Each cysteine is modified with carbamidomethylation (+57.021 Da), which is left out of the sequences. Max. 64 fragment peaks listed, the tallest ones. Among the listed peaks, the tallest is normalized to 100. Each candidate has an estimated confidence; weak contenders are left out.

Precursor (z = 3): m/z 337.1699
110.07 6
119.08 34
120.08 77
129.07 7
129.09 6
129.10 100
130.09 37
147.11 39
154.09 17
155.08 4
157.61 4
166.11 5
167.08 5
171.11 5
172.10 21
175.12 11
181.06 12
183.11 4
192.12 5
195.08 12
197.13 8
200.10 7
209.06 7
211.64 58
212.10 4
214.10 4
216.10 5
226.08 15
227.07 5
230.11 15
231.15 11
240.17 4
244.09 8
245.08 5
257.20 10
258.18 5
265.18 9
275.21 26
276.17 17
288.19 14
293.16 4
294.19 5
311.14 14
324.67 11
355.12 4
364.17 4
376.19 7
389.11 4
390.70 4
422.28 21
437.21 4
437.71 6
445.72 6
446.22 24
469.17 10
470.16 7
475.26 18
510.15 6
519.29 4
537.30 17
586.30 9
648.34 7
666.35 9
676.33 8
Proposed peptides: {"TQNEDFKK": "high"}
PTMs: none
Chemical formula: C43H68N12O16
Monoisotopic mass: 1008.4876 Da
Mass error: +0.2 ppm
Bonds covered: 6 of 7
Organism: Homo sapiens
Precursor neutral mass: 1008.488 Da
Residues the ladder does not order: T1-Q2
Annotation: y1 147.11, y2 275.21, y3 422.28, y3++ 211.64, y4 537.30, y5 666.35, y6++ 390.70, b2 230.11, y1-H2O 129.10, y1-NH3 130.09, y2-H2O 257.20, y2-NH3 258.18, y4-H2O 519.29, y5-H2O 648.34, y5-H2O++ 324.67, y7-H2O++ 445.72, y7-NH3++ 446.22, b2-H2O 212.10, internal-NE-CO 216.10, internal-NE-H2O 226.08, internal-ED-H2O 227.07, internal-NE 244.09, internal-ED 245.08, internal-FK 276.17, Imm-F 120.08

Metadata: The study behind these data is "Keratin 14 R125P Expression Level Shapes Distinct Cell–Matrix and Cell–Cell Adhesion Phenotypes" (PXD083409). Sample source (organism): Homo sapiens. Experimental condition: material: integrin adhesion complexes from keratinocytes; time: 72 h culture; extract: DTBP-crosslinked integrin adhesion complex isolation, in-gel trypsin digestion. The digest was prepared with trypsin. Acquired on Q Exactive HF.